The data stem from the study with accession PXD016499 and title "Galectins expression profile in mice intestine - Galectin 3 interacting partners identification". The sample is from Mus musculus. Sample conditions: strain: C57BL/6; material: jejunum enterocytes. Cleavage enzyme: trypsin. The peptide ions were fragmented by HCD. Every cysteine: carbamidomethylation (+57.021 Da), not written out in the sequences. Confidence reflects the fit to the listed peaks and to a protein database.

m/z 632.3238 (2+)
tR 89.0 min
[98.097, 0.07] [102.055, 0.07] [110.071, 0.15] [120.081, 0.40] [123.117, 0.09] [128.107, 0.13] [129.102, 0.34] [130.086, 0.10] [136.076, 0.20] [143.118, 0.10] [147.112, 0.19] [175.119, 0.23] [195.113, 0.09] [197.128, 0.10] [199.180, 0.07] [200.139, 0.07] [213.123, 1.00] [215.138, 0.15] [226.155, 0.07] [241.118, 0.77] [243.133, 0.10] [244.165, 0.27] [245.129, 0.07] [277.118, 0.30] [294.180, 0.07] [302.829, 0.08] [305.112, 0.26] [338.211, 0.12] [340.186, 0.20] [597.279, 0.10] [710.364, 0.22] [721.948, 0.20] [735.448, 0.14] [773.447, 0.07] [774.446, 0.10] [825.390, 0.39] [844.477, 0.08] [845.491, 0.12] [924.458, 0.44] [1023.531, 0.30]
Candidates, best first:
1. (+26)-DVVVDLVCYR (80%)
Labelled peaks:
175.119 → y1 +R
597.279 → y4 +VCY
710.364 → y5 +L
825.390 → y6 +D
924.458 → y7 +V
1023.531 → y8 +V
241.118 → b2 +(+26)-DV
340.186 → b3 +V
213.123 → a2
136.076 → Y immonium